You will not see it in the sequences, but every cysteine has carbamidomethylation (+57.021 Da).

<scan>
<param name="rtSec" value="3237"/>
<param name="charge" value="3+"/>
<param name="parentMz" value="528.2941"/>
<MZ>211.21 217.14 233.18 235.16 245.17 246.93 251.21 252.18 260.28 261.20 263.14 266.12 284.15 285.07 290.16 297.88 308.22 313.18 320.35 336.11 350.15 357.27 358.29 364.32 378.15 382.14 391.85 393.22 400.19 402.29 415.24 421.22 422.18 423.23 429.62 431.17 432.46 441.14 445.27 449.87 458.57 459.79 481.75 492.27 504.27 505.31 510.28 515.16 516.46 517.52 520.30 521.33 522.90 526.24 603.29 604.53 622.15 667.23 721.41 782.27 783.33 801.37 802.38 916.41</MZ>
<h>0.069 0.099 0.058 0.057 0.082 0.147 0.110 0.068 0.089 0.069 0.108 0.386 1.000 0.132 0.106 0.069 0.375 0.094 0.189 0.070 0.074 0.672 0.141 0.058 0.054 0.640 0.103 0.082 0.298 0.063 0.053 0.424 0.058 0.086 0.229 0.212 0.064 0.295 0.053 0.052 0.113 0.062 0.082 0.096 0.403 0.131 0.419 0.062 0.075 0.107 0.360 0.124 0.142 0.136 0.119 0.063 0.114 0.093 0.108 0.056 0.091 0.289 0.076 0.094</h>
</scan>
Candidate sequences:
1. GIHLVFDQ(-nh3)SVFPLK [leaning]
Observed mass: 1581.860 Da
Marked peaks: y2 = 260.28 | y3 = 357.27 | y4 = 504.27 | y5 = 603.29 | y7 = 801.37 | y8 = 916.41 | y8²⁺ = 458.57 | b3 = 308.22 | b4 = 421.22 | b4²⁺ = 211.21 | b5 = 520.30 | b6 = 667.23 | b7 = 782.27 | b7²⁺ = 391.85 | y8-H2O²⁺ = 449.87 | b3-H2O = 290.16 | b9-H2O²⁺ = 481.75 | a5 = 492.27 | y3 13C = 358.29 | b4 13C = 422.18 | y4 13C = 505.31 | b5 13C = 521.33 | y7 13C = 802.38

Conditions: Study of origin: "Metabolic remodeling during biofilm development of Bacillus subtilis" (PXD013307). Organism of origin: Bacillus subtilis subsp. subtilis NCIB 3610 = ATCC 6051 = DSM 10. The sample: strain: NCIB 3610; material: pellicle biofilm cells; time: 32 h. The protease used was trypsin. The technique used to fragment the peptides was HCD. Expect fragment mass errors of up to 0.5 m/z.